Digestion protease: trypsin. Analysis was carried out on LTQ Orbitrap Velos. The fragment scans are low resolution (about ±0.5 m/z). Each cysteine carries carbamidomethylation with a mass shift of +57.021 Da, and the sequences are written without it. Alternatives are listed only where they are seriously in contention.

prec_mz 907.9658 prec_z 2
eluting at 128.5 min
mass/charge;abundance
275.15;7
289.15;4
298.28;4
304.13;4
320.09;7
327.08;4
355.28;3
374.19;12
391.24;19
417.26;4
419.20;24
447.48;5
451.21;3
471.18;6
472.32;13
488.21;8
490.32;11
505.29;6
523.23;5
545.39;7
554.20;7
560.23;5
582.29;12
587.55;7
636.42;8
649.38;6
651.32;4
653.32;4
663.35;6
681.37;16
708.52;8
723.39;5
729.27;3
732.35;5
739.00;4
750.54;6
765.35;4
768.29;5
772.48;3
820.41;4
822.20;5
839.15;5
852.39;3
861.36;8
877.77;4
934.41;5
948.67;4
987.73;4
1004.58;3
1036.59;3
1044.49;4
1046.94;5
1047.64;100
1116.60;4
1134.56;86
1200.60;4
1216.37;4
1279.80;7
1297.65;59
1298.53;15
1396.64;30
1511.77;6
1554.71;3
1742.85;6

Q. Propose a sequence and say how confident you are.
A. YGVVVYSPQNYQIER (99%)

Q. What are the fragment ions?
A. 304.13 y2; 320.09 b3; 391.24 a4; 417.26 y3; 419.20 b4; 490.32 a5; 545.39 y4; 649.38 y10++; 653.32 a6; 663.35 b6-H2O; 681.37 b6; 708.52 y5; 750.54 b7-H2O; 768.29 b7; 1047.64 y8; 1116.60 y9-H2O; 1134.56 y9; 1297.65 y10; 1298.53 y10 isotope; 1396.64 y11; 1511.77 b13